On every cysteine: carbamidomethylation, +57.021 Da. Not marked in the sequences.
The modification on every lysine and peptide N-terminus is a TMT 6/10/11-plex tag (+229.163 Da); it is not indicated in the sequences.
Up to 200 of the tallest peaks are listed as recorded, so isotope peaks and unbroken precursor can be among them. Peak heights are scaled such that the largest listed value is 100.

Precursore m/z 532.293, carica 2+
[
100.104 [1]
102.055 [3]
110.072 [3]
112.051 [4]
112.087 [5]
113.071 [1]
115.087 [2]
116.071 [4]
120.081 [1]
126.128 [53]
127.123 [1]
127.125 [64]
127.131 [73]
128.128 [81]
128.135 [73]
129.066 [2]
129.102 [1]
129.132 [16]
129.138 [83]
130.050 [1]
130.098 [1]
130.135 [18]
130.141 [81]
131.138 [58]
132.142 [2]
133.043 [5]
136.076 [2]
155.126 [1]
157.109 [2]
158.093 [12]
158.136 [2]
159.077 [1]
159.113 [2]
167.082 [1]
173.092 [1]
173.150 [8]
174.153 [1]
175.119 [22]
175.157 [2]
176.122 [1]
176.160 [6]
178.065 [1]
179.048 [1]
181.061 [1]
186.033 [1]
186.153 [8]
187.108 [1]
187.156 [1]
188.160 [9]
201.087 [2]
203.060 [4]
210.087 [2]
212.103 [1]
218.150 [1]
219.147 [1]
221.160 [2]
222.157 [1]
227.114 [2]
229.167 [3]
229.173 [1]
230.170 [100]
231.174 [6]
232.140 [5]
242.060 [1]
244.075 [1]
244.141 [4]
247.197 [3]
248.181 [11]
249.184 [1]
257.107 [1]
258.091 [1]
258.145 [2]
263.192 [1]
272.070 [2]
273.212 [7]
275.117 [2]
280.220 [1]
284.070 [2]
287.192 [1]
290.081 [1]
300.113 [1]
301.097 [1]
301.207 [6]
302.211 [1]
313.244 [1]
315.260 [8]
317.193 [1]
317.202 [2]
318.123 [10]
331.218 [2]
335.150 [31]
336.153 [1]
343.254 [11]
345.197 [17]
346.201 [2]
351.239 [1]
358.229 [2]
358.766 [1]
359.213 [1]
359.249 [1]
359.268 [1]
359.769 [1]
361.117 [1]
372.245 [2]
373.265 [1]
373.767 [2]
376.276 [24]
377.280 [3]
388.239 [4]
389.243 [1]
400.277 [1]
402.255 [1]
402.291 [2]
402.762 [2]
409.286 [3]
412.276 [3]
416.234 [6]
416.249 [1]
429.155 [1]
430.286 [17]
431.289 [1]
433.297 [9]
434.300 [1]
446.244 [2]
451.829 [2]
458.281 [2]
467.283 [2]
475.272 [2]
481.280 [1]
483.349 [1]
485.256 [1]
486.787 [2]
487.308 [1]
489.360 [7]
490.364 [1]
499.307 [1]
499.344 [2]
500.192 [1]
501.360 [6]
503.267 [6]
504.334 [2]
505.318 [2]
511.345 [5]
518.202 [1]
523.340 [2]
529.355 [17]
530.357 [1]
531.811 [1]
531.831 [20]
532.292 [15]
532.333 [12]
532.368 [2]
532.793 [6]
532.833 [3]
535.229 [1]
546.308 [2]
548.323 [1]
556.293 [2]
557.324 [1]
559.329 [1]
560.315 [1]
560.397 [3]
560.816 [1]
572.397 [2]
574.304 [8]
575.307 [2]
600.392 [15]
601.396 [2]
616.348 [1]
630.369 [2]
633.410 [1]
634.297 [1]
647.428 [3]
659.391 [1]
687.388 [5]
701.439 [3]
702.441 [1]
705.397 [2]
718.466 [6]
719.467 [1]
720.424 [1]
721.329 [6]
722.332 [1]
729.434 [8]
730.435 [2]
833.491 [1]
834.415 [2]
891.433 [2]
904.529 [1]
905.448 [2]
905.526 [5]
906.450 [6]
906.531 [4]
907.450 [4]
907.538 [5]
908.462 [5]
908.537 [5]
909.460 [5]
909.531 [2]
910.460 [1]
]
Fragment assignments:
175.119  y1
335.150  y2
535.229  y4
634.297  y5
721.329  y6
343.254  b1
430.286  b2
529.355  b3
600.392  b4
729.434  b5
157.109  y1-H2O
158.093  y1-NH3
318.123  y2-NH3
518.202  y4-NH3
412.276  b2-H2O
511.345  b3-H2O
315.260  a1
402.291  a2
501.360  a3
572.397  a4
701.439  a5
532.292  prec++
258.145  internal SVA
361.117  internal AEC
102.055  immonium E
112.087  immonium R-NH3
133.043  immonium C(cam)
230.170  whole tag
126.128  reporter ion
127.123  reporter ion
127.125  reporter ion
127.131  reporter ion
128.128  reporter ion
128.135  reporter ion
129.132  reporter ion
129.138  reporter ion
130.135  reporter ion
130.141  reporter ion
131.138  reporter ion
132.142  reporter ion isotope
176.122  y1 isotope
231.174  whole tag isotope
336.153  y2 isotope
431.289  b2 isotope
530.357  b3 isotope
532.793  prec++ isotope
601.396  b4 isotope
702.441  a5 isotope
722.332  y6 isotope
730.435  b5 isotope
Proposed peptide: LSVAECR, firm
Elemental formula: C41[13C]4H79N12[15N]O14S | Monoisotopic mass: 1062.5695 Da | Backbone bonds with an ion: 6 of 6 | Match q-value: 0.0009 | Order taken from the database: none

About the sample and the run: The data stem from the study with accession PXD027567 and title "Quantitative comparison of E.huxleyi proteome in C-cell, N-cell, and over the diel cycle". The sample was prepared from Emiliania huxleyi. Protease: trypsin. The fragmentation method was HCD, and the measurements were made on Q Exactive HF.